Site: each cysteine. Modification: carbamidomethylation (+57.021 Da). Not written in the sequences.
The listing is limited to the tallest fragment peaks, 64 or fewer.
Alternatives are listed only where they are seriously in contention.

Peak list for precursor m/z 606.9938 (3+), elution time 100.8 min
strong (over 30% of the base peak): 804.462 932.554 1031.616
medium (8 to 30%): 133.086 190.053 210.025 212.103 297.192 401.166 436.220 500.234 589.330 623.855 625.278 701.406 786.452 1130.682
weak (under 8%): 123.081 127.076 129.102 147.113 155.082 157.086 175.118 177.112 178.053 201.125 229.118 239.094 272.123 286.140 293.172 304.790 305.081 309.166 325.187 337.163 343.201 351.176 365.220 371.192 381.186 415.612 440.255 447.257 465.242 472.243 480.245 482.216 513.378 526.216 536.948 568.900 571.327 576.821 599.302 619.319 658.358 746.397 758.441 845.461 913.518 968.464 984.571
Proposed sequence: (+42.01)-M(+15.99)DLGDVVVKPVKDFAK (0.99)
Modifications: acetylation on the N-terminus and oxidation on M1
Elemental formula: C82H135N19O25S
Theoretical neutral mass: 1817.9597 Da
Error: -0.1 ppm
Explained intensity: 55%
Cleavages seen: 10 of 15
Protein match: Uncharacterized protein EZY23 (EZY23, A2PZD3)
Precursor neutral mass: 1817.960 Da
Order not fixed by the main ion series: G4-V6, P10-K12, F14-A15
Peaks accounted for: y7 = 804.462; y8 = 932.554; y9 = 1031.616; b1 = 190.053; int DLGD = 401.166; y13++ = 701.406; y10 = 1130.682; y7-H2O = 786.452; b6-CH4SO = 625.278; int GDVV = 371.192; b2 = 305.081; int GDV = 272.123; b5-CH4SO = 526.216; int PVKDFA = 658.358; y1-H2O = 129.102; y4 = 480.245; int DL = 229.118; y3 = 365.220; y2-NH3 = 201.125; y1 = 147.113; int DLG = 286.140

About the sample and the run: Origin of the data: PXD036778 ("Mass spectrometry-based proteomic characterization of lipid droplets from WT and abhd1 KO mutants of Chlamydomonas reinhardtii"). Biological source: Chlamydomonas reinhardtii. Enzymatic digestion was performed using trypsin. Instrument: Q Exactive HF.